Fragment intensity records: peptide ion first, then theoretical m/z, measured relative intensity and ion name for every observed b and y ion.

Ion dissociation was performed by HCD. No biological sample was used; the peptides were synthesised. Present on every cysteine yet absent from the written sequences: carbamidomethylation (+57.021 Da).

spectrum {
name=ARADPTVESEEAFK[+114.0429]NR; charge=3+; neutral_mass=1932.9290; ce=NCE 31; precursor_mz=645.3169
m/z,Int.,label
175.119,13,y1
266.154,3,y3²⁺
289.162,31,y2
306.659,6,b6²⁺
339.688,16,y4²⁺
356.193,9,b7²⁺
375.206,9,y5²⁺
414.210,51,b4
420.714,26,b8²⁺
439.728,4,y6²⁺
464.230,13,b9²⁺
504.249,3,y7²⁺
511.262,5,b5
528.751,6,b10²⁺
531.300,58,y3
547.765,6,y8²⁺
593.273,8,b11²⁺
612.310,85,b6
678.368,97,y4
711.378,91,b7
749.405,100,y5
760.871,3,y12²⁺
840.421,76,b8
878.448,80,y6
927.453,20,b9
1007.490,31,y7
1056.496,30,b10
1094.522,58,y8
1185.538,14,b11
1223.565,20,y9
1256.575,9,b12
}

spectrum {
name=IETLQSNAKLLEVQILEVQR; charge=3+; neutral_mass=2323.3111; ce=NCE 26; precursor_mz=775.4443
m/z,Int.,label
175.119,16,y1
243.134,67,b2
303.178,11,y2
344.182,27,b3
402.246,22,y3
443.261,8,y7²⁺
457.266,9,b4
492.795,6,y8²⁺
531.289,53,y4
549.811,11,b10²⁺
557.317,2,y9²⁺
585.324,14,b5
606.353,6,b11²⁺
644.373,100,y5
670.875,23,b12²⁺
720.409,20,b13²⁺
757.457,81,y6
784.438,37,b14²⁺
826.988,9,y14²⁺
840.980,20,b15²⁺
857.436,7,b8
870.504,46,y15²⁺
885.515,62,y7
897.522,3,b16²⁺
934.534,50,y16²⁺
984.584,27,y8
991.076,19,y17²⁺
1041.599,74,y18²⁺
1098.615,17,b10
1106.121,13,y19²⁺
1113.626,19,y9
1211.699,11,b11
1226.710,7,y10
1339.794,6,y11
1340.742,14,b12
1439.810,7,b13
}

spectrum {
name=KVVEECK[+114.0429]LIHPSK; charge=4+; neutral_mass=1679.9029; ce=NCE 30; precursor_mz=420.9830
m/z,Int.,label
147.113,17,y1
166.102,20,y3²⁺
228.171,6,b2
234.145,23,y2
234.632,7,y4²⁺
291.174,6,y5²⁺
293.166,1,b5²⁺
327.239,15,b3
331.198,100,y3
347.716,11,y6²⁺
366.203,2,y8³⁺
456.282,11,b4
468.257,26,y4
468.785,11,y7²⁺
483.262,2,b11³⁺
485.254,4,y11³⁺
494.250,2,b7²⁺
512.273,3,b12³⁺
548.800,10,y8²⁺
550.792,1,b8²⁺
581.341,16,y5
585.324,12,b5
613.322,5,y9²⁺
675.864,1,b10²⁺
677.843,7,y10²⁺
694.425,12,y6
727.377,4,y11²⁺
745.355,4,b6
936.562,1,y7
}

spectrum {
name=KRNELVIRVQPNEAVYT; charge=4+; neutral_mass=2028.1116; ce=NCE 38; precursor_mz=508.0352
m/z,Int.,label
120.066,95,y1
264.648,2,b4²⁺
283.129,36,y2
285.203,4,b2
321.190,6,b5²⁺
370.724,5,b6²⁺
399.246,1,b3
412.923,24,b10³⁺
445.274,2,b11³⁺
483.288,16,b12³⁺
505.317,7,b8²⁺
526.302,16,b13³⁺
528.289,6,b4
554.851,5,b9²⁺
588.804,31,y10²⁺
618.880,65,b10²⁺
641.373,4,b5
645.346,2,y11²⁺
724.428,48,b12²⁺
740.441,2,b6
788.950,100,b13²⁺
815.944,5,y14²⁺
824.468,53,b14²⁺
874.002,7,b15²⁺
1176.601,13,y10
}

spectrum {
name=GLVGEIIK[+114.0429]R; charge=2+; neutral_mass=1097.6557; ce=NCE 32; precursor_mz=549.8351
m/z,Int.,label
171.113,19,b2
175.119,9,y1
270.181,7,b3
322.216,1,y4²⁺
327.203,3,b4
415.248,2,y6²⁺
417.257,13,y2
456.245,3,b5
464.782,6,y7²⁺
530.341,34,y3
569.329,1,b6
643.425,30,y4
772.468,17,y5
829.489,100,y6
928.557,19,y7
}

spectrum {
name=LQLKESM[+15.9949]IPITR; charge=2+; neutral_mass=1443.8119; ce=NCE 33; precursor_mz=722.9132
m/z,Int.,label
175.119,35,y1
242.150,100,b2
276.167,12,y2
355.234,18,b3
486.303,56,y4
545.800,24,y9²⁺
599.388,12,y5
602.342,35,y10²⁺
612.372,12,b5
666.371,9,y11²⁺
699.404,6,b6
746.423,9,y6
833.455,35,y7
959.523,6,b8
962.498,56,y8
1090.593,32,y9
1203.677,26,y10
}